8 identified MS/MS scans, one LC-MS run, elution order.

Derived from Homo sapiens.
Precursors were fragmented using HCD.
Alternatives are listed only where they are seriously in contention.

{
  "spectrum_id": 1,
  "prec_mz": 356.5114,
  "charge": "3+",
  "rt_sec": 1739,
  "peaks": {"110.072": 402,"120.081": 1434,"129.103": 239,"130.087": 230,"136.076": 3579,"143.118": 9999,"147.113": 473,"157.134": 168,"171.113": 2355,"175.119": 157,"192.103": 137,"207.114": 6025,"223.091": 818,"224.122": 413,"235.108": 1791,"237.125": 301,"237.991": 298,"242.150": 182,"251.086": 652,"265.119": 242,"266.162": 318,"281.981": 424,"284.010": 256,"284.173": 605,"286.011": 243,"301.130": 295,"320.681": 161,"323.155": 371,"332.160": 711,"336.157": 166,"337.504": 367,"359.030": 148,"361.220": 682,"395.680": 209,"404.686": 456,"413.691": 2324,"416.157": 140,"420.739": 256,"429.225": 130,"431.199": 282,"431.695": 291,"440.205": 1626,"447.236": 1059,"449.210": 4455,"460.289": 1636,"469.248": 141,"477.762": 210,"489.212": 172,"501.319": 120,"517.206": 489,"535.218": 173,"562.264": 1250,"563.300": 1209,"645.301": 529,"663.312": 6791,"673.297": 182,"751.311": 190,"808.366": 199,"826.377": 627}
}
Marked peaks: imm H at 110.072, y1-H2O at 129.103, y1-NH3 at 130.087, imm Y at 136.076, a2 at 143.118, y1 at 147.113, b2 at 171.113, int. AY-CO at 207.114, y3++ at 224.122, int. AY at 235.108, int. YT-CO at 237.125, b3 at 242.150, int. YT at 265.119, y2-H2O at 266.162, y2 at 284.173, int. YH at 301.130, y5-H2O++ at 323.155, y5++ at 332.160, int. AYT at 336.157, y8+++ at 337.504, y6-H2O++ at 404.686, y6++ at 413.691, int. DYH at 416.157, y3-H2O at 429.225, y7-H2O++ at 440.205, y3 at 447.236, y7++ at 449.210, int. TDYH at 517.206, y4 at 562.264, y5-H2O at 645.301, y5 at 663.312, y6-H2O at 808.366, y6 at 826.377
Candidates, best first:
#1 GLAYTDYHK, confident
PTMs: none
Calculated monoisotopic mass: 1066.5084 Da
Precursor mass error: +3.8 ppm
Measured neutral mass: 1066.512 Da

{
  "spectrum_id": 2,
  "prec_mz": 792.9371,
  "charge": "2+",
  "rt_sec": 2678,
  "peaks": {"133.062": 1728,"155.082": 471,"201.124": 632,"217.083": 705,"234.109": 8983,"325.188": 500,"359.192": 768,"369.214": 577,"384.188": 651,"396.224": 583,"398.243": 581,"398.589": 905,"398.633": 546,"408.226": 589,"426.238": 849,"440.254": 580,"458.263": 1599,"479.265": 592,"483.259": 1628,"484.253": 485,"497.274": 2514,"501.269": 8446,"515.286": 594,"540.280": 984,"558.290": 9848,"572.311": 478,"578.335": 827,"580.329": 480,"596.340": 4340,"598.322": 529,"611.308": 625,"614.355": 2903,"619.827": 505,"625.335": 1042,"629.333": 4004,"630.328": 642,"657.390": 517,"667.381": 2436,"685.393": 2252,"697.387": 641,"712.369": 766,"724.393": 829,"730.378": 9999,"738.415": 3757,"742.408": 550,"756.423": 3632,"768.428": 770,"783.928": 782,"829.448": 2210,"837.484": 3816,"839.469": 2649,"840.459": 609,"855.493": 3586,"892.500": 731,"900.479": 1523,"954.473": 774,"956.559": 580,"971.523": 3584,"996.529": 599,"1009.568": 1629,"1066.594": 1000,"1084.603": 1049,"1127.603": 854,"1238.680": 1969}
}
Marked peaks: y1 at 133.062, int. GP at 155.082, b2 at 201.124, y2-NH3 at 217.083, y2 at 234.109, int. GPGL at 325.188, b4 at 359.192, int. PGLT at 369.214, b5-H2O at 440.254, b5 at 458.263, y5-H2O at 483.259, b6-H2O at 497.274, y5 at 501.269, b6 at 515.286, y6-H2O at 540.280, y6 at 558.290, b7-H2O at 596.340, y7-H2O at 611.308, b7 at 614.355, y7 at 629.333, b8-H2O at 667.381, b8 at 685.393, y8-H2O at 712.369, y8 at 730.378, b9-H2O at 738.415, b9 at 756.423, precursor-H2O++ at 783.928, y9 at 829.448, b10-H2O at 837.484, b10 at 855.493, y10 at 900.479, b11 at 956.559, y11 at 971.523, b12-H2O at 1009.568, b13-H2O at 1066.594, b13 at 1084.603, y13 at 1127.603, b15 at 1238.680
Candidates, best first:
#1 LSGTVGVAAVTAGPGLTN, confident
PTMs: none
Calculated monoisotopic mass: 1583.8519 Da
Precursor mass error: +4.9 ppm
Measured neutral mass: 1583.860 Da

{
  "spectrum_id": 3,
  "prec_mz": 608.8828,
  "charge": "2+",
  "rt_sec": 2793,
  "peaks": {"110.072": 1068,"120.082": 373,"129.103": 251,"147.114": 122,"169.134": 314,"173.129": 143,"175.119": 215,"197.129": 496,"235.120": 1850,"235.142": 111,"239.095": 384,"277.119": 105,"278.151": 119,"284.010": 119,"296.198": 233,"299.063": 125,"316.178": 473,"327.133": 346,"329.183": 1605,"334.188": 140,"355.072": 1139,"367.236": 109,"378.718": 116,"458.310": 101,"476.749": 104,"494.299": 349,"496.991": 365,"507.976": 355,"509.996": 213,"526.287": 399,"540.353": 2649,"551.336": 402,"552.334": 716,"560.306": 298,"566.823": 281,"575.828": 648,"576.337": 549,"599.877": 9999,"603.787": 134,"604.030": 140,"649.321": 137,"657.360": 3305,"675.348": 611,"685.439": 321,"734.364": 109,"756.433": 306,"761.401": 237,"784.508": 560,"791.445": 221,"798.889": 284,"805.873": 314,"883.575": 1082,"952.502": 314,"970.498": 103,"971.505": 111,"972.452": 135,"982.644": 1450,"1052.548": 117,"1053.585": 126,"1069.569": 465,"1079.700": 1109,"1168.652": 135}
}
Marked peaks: imm H at 110.072, int. PV-CO at 169.134, y1 at 175.119, int. PV at 197.129, b2 at 235.120, int. PVV at 296.198, b3-H2O at 316.178, b3 at 334.188, y4 at 458.310, y10++ at 540.353, precursor-H2O++ at 599.877, y6 at 685.439, y7 at 784.508, y8 at 883.575, y9 at 982.644, y10 at 1079.700
Candidates, best first:
#1 HPVVVNILIGR, confident
PTMs: none
Calculated monoisotopic mass: 1215.7452 Da
Precursor mass error: +4.8 ppm
Measured neutral mass: 1215.751 Da

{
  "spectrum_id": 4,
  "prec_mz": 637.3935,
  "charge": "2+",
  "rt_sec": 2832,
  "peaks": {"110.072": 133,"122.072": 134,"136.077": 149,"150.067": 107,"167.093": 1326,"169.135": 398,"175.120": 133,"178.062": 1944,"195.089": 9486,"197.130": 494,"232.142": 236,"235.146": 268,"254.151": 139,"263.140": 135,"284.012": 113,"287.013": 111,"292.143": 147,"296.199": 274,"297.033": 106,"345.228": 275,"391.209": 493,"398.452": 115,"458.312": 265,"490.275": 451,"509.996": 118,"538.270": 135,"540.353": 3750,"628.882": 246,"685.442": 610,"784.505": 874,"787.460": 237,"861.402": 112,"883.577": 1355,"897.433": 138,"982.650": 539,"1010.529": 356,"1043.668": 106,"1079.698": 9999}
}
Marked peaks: imm H at 110.072, a2 at 167.093, int. PV-CO at 169.135, y1 at 175.120, b2 at 195.089, int. PV at 197.130, y2 at 232.142, b3 at 292.143, int. PVV at 296.199, y3 at 345.228, b4 at 391.209, y4 at 458.312, b5 at 490.275, y10++ at 540.353, precursor-NH3++ at 628.882, y6 at 685.442, y7 at 784.505, y8 at 883.577, y9 at 982.650, y10 at 1079.698
Candidates, best first:
#1 GHPVVVNILIGR, confident
PTMs: none
Calculated monoisotopic mass: 1272.7666 Da
Precursor mass error: +4.6 ppm
Measured neutral mass: 1272.772 Da

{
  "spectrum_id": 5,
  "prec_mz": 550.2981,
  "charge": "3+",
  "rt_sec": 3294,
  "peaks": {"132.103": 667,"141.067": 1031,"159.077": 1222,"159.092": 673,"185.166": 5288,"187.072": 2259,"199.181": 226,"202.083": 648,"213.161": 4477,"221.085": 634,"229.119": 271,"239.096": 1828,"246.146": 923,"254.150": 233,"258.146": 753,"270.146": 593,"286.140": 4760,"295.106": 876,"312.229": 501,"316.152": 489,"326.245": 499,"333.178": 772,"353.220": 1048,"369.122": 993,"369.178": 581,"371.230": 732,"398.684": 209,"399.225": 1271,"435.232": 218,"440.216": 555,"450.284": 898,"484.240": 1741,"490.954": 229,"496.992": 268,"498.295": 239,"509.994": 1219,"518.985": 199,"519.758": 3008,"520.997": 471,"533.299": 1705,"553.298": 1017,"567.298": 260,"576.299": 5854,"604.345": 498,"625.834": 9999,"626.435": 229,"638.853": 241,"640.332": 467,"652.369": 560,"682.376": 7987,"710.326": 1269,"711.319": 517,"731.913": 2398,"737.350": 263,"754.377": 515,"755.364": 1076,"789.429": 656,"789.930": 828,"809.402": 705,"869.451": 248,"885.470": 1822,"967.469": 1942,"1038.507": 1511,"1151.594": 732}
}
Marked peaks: y1 at 132.103, a2 at 159.077, int. VI-CO at 185.166, b2 at 187.072, int. VI at 213.161, a3 at 258.146, b3 at 286.140, int. VIV at 312.229, int. IVL at 326.245, a4 at 371.230, b4 at 399.225, y8++ at 484.240, b5 at 498.295, y9++ at 519.758, y10-H2O++ at 567.298, y10++ at 576.299, y11++ at 625.834, y12++ at 682.376, y5 at 710.326, y13++ at 731.913, y14++ at 789.429, y14++ iso1 at 789.930, y6 at 809.402, y8 at 967.469, y9 at 1038.507, y10 at 1151.594
Candidates, best first:
#1 ADVIVLAGTVC(+57.02)DFRL, confident
PTMs: carbamidomethylation on C11
Calculated monoisotopic mass: 1647.8654 Da
Precursor mass error: +4.3 ppm
Measured neutral mass: 1647.872 Da

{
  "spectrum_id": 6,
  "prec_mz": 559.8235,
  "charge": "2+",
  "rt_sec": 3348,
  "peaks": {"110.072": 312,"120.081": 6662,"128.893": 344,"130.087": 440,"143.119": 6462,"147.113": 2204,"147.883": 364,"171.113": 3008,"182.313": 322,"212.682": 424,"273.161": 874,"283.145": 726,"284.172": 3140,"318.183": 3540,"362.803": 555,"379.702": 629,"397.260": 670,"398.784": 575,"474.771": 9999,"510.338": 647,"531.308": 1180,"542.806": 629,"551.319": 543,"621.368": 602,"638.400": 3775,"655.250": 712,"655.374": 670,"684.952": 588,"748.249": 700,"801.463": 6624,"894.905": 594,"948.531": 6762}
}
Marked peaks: imm H at 110.072, imm F at 120.081, y1-NH3 at 130.087, a2 at 143.119, y1 at 147.113, b2 at 171.113, y2 at 284.172, b3 at 318.183, y3 at 397.260, y7++ at 474.771, y4 at 510.338, y8++ at 531.308, y5-NH3 at 621.368, y5 at 638.400, y6 at 801.463, y7 at 948.531
Candidates, best first:
#1 GLFYQLLHK, confident
PTMs: none
Calculated monoisotopic mass: 1117.6284 Da
Precursor mass error: +3.6 ppm
Measured neutral mass: 1117.632 Da

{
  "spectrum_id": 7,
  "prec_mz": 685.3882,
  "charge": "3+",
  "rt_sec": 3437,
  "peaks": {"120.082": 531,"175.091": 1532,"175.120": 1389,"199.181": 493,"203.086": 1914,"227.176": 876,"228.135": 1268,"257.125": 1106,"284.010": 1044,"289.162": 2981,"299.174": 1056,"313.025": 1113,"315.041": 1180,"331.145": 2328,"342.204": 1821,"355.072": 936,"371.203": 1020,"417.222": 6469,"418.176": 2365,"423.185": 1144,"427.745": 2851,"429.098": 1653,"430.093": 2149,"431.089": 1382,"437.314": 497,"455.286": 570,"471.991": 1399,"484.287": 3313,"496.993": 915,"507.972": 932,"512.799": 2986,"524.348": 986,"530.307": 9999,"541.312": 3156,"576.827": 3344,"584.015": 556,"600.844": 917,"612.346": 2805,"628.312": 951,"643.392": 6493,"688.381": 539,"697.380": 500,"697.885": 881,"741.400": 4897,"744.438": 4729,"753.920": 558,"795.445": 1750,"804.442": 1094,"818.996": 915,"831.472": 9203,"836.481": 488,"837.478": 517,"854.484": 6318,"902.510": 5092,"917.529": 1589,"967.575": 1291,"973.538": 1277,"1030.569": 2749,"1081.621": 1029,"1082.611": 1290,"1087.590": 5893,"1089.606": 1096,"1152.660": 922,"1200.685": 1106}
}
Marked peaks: a2 at 175.091, y1 at 175.120, int. IL-CO at 199.181, b2 at 203.086, int. IL at 227.176, int. LGG at 228.135, int. GGAA at 257.125, y2 at 289.162, int. LGGA at 299.174, b3 at 331.145, y3 at 417.222, b4 at 418.176, int. PILL at 437.314, y4 at 530.307, y12++ at 600.844, b6 at 628.312, y5 at 643.392, b7 at 741.400, y6 at 744.438, y16++ at 818.996, y7 at 831.472, b8-H2O at 836.481, b8-H2O iso1 at 837.478, b8 at 854.484, y8 at 902.510, y18-H2O++ at 917.529, b9 at 967.575, y9 at 973.538, y10 at 1030.569, b11 at 1081.621, y11 at 1087.590, b12 at 1152.660, y12 at 1200.685
Candidates, best first:
#1 MAQSPILLLGGAASTLLQNR, confident
PTMs: none
Calculated monoisotopic mass: 2053.1354 Da
Precursor mass error: +3.6 ppm
Measured neutral mass: 2053.143 Da

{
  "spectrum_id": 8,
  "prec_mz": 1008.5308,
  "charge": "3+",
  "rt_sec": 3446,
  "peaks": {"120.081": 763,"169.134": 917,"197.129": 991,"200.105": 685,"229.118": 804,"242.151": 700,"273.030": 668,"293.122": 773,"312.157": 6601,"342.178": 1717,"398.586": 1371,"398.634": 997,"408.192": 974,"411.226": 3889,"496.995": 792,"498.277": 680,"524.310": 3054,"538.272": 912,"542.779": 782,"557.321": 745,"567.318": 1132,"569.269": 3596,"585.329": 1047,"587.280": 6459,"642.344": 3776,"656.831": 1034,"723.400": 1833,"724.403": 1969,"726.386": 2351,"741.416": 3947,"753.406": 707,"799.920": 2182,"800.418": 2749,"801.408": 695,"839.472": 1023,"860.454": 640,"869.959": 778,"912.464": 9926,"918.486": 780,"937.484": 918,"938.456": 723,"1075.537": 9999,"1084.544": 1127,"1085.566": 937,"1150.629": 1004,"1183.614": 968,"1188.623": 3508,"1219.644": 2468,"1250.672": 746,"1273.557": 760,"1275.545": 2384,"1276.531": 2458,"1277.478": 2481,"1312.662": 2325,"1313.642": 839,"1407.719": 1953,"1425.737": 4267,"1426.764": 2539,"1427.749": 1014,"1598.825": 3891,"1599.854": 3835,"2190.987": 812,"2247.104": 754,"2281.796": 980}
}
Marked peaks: imm F at 120.081, int. PV-CO at 169.134, int. PV at 197.129, int. AQ at 200.105, int. VE at 229.118, int. PVD at 312.157, b4 at 342.178, int. PYF at 408.192, int. PVDV at 411.226, int. PVDVL at 524.310, y8++ at 538.272, b7-H2O at 569.269, b7 at 587.280, y13++ at 799.920, y13++ iso1 at 800.418, y7 at 912.464, b11 at 937.484, y8 at 1075.537, b12 at 1084.544, b13 at 1183.614, y9 at 1188.623, b14 at 1312.662, b15-H2O at 1407.719, b15 at 1425.737, y13 at 1598.825
Candidates, best first:
#1 AAAQSGTPGPVFVELPVDVLYPYFMVQK, probable
PTMs: none
Calculated monoisotopic mass: 3022.5514 Da
Precursor mass error: +6.3 ppm
Measured neutral mass: 3022.571 Da